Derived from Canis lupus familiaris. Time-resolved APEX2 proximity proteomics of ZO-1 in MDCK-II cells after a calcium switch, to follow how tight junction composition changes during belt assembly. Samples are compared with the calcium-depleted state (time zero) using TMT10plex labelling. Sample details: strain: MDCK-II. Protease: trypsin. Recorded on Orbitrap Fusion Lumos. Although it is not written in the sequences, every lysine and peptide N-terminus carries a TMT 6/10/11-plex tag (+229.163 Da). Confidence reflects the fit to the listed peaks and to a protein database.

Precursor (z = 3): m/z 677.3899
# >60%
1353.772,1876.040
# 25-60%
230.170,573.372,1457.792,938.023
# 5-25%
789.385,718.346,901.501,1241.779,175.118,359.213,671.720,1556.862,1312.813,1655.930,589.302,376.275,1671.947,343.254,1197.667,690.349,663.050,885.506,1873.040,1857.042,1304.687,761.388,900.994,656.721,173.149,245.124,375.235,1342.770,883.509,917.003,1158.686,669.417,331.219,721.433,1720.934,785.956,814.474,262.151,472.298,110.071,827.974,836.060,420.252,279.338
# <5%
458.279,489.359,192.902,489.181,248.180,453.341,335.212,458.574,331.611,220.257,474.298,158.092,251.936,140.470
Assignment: ETEEAPVKDVVLSR [very strong, 99%]
Mods: only the fixed ones; Formula: C83[13C]8H154N20[15N]2O29; Precursor error: +0.9 ppm; Share of listed intensity explained: 46%; Cleavages seen: 11 of 13; Protein: Microtubule-associated protein (MAP4, A0A8C0P3H4); Order not fixed by the main ion series: P6-K8
Fragment ions: 230.170 [tag ion], 573.372 [y5], 1457.792 [b9], 789.385 [b5], 718.346 [b4], 1241.779 [y9], 175.118 [y1], 359.213 [b1], 671.720 [precursor-NH3 3+], 1556.862 [b10], 1312.813 [y10], 1655.930 [b11], 589.302 [b3], 1671.947 [y13], 690.349 [a4], 761.388 [a5], 245.124 [y2-NH3], 375.235 [y3], 1342.770 [b8], 669.417 [internal PVKD], 331.219 [a1], 721.433 [y11 2+], 785.956 [y12 2+], 262.151 [y2], 827.974 [y13-NH3 2+], 474.298 [y4], 158.092 [y1-NH3]